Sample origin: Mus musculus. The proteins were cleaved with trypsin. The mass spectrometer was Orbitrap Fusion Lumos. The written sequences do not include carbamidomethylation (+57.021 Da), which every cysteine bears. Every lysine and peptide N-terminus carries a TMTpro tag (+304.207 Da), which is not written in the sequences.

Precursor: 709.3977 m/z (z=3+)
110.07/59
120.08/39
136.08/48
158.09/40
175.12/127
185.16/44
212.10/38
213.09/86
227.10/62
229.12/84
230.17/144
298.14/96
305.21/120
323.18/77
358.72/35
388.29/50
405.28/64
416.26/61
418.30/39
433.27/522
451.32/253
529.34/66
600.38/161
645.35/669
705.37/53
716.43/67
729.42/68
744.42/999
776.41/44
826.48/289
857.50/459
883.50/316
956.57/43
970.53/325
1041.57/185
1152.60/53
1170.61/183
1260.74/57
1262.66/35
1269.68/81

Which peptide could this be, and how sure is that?
1) QPDVIVEASGPEAIQIR	very strong

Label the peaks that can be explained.
y1	175.12
y3	416.26
y4	529.34
y5	600.38
y6	729.42
y7	826.48
y8	883.50
y9	970.53
y10	1041.57
y11	1170.61
y12	1269.68
b1	433.27
b3	645.35
b4	744.42
b5	857.50
b6	956.57
y1-NH3	158.09
y11-H2O	1152.60
a1	405.28
a4	716.43
int PD	213.09
int PE	227.10
int VE	229.12
int PEA	298.14
cleaved tag	305.21

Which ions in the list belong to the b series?
b1, b3, b4, b5 and b6.

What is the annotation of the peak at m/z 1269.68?
The annotation at m/z 1269.68 is y12, which stands for the last 12 residues (VEASGPEAIQIR), charge 1+.